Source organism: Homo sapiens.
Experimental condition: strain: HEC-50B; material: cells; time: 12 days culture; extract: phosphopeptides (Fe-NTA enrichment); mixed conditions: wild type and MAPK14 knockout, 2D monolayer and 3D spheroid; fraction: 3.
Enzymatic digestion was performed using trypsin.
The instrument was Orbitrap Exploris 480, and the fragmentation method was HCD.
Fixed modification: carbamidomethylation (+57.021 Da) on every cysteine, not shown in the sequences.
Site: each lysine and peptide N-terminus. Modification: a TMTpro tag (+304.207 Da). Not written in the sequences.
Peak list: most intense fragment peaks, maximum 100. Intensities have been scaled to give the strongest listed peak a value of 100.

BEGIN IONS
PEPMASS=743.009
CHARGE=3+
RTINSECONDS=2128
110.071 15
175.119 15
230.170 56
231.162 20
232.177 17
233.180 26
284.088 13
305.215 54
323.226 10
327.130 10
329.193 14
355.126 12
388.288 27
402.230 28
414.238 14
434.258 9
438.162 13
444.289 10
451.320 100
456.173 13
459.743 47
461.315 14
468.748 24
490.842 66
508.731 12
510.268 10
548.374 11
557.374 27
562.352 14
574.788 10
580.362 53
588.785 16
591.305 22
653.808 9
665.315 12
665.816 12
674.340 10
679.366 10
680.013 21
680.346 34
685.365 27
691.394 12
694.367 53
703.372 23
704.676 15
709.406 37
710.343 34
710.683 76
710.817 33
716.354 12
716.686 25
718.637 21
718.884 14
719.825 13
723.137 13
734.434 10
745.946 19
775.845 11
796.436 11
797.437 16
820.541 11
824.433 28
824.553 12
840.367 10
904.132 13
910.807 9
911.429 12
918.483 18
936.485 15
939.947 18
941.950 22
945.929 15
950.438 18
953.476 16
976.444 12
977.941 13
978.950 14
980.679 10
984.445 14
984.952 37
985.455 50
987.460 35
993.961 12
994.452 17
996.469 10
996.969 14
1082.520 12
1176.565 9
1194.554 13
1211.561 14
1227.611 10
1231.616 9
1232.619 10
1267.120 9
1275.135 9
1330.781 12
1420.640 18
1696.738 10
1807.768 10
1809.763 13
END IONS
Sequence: RICS(+79.97)DEEEDEEK
Certainty: very strong, 99%
Theoretical neutral mass: 2226.0009 Da
Intensity explained: 35%
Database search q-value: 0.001
Precursor neutral mass: 2226.005 Da
Peptide ends: one end was not made by the enzyme
Residues whose order the peaks leave open: I2-C3, S4-D5
Peak labels: 451.320: y1, 580.362: y2, 709.406: y3, 824.433: y4, 953.476: y5, 1082.520: y6, 1211.561: y7, 461.315: b1, 231.162: b1^2+, 734.434: b3, 508.731: b5^2+, 562.352: y2-H2O, 691.394: y3-H2O, 557.374: b2-NH3, 402.230: b4-H3PO4^2+, 918.483: b5-H3PO4, 459.743: b5-H3PO4^2+, 1176.565: b7-H3PO4, 588.785: b7-H3PO4^2+, 1420.640: b9-H3PO4, 710.817: b9-H3PO4^2+, 710.343: precursor-H3PO4^3+, 305.215: intact tag, 710.683: precursor-H3PO4^3+ 13C